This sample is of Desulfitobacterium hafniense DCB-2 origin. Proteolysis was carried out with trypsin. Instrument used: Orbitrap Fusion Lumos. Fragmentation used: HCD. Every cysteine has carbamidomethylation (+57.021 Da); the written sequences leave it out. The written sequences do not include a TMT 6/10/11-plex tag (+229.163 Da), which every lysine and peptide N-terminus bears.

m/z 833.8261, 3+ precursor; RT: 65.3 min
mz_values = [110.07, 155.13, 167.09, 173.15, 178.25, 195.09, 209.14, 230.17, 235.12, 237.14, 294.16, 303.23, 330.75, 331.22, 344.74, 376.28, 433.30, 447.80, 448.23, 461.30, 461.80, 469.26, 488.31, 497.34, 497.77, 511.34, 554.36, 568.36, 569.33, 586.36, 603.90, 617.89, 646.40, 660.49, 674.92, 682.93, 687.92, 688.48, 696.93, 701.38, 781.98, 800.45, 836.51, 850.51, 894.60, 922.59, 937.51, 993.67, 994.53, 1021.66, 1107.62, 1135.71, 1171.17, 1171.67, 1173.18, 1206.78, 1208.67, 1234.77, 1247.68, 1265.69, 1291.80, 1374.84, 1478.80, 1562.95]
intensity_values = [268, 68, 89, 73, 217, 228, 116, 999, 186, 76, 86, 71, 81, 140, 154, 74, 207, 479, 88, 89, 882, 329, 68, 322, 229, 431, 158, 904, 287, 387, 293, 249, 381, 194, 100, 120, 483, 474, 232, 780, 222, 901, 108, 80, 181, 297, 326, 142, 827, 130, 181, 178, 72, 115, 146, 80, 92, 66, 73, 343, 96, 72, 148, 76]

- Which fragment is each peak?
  {"110.07": "Imm-H", "167.09": "internal GH-CO", "195.09": "internal GH", "209.14": "internal HV-CO", "230.17": "tag ion", "235.12": "internal PH", "237.14": "internal HV", "294.16": "internal GHV", "303.23": "a1+", "331.22": "b1+", "344.74": "b2++", "376.28": "y1+", "433.30": "y2+", "448.23": "internal PHVN", "461.80": "b4++", "469.26": "y6++", "497.77": "y7++", "511.34": "b5++", "568.36": "b6++", "569.33": "y3-NH3+", "586.36": "y3+", "617.89": "b7++", "646.40": "b8++", "660.49": "a2+", "687.92": "b9-H2O++", "688.48": "b2+", "696.93": "b9++", "701.38": "y4+", "781.98": "b11++", "800.45": "y5+", "850.51": "b12++", "894.60": "a4+", "922.59": "b4+", "937.51": "y6+", "993.67": "a5+", "994.53": "y7+", "1021.66": "b5+", "1107.62": "y8+", "1135.71": "b6+", "1206.78": "a7+", "1208.67": "y9+", "1234.77": "b7+", "1247.68": "y10-H2O+", "1265.69": "y10+", "1291.80": "b8+", "1374.84": "b9-H2O+", "1478.80": "y12+", "1562.95": "b11+"}

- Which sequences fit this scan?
  TKPHVNVGTIGHVDH(ox)GK
Probability correct: 0.90
Also possible: n/a

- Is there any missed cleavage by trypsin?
  No.